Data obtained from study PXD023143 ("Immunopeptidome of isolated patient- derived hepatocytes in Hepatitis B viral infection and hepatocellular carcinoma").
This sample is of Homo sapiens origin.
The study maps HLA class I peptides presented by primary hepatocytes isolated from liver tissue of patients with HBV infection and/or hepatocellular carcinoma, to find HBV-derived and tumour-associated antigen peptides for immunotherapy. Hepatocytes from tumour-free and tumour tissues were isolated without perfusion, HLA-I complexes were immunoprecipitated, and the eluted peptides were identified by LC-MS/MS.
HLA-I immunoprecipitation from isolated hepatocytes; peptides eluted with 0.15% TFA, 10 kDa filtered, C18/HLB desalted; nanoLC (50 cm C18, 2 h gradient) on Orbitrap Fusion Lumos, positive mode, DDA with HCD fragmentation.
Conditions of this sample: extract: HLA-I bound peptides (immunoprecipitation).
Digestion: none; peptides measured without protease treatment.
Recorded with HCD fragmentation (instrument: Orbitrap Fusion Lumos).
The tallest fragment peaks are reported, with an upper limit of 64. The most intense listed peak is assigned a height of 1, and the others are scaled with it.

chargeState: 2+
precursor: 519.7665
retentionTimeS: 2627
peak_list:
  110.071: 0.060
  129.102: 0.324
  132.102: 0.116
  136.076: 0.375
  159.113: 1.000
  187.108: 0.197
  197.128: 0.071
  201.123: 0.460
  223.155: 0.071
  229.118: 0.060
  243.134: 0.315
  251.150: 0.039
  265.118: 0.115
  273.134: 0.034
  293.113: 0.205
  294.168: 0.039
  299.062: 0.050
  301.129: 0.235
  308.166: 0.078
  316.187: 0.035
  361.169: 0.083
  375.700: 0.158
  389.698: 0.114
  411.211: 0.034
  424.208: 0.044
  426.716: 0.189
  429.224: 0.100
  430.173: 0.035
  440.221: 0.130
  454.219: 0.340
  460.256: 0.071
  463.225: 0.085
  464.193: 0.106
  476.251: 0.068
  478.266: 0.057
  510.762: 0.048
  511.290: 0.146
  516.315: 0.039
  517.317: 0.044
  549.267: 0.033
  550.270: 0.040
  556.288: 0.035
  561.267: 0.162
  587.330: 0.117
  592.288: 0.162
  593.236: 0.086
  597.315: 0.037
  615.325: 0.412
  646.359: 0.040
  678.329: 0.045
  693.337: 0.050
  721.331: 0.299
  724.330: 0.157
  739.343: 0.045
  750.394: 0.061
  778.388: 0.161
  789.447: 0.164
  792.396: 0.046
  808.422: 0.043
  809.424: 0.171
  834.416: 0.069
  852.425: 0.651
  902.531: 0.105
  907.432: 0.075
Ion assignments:
132.10 → y(1) +L
424.21 → y(3) +YE
561.27 → y(4) +H
724.33 → y(5) +Y
852.43 → y(6) +K
426.72 → y(6)²⁺
476.25 → y(7)²⁺ +V
187.11 → b(2) +SV
478.27 → b(4) +KY
615.33 → b(5) +H
308.17 → b(5)²⁺
778.39 → b(6) +Y
389.70 → b(6)²⁺
907.43 → b(7) +E
454.22 → b(7)²⁺
243.13 → y(2)-H2O
834.42 → y(6)-H2O
460.26 → b(4)-H2O
597.32 → b(5)-H2O
159.11 → a(2)
587.33 → a(5)
750.39 → a(6)
510.76 → p-H2O²⁺
265.12 → YE-CO internal
273.13 → YH-CO internal
293.11 → YE internal
301.13 → YH internal
429.22 → KYH internal
430.17 → HYE internal
464.19 → YHY internal
592.29 → KYHY internal
593.24 → YHYE internal
110.07 → immonium H
136.08 → immonium Y
Leading candidate: SVKYHYEL, very strong
Modified residues: none | Monoisotopic mass: 1037.5182 Da | Share of listed intensity explained: 67% | Bonds covered: 7 of 7 | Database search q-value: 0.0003 | Source protein: ATP-dependent RNA helicase DDX18 (DDX18, Q9NVP1) | Residues: 437-444 | Protein's organism: Homo sapiens | Measured neutral mass: 1037.518 Da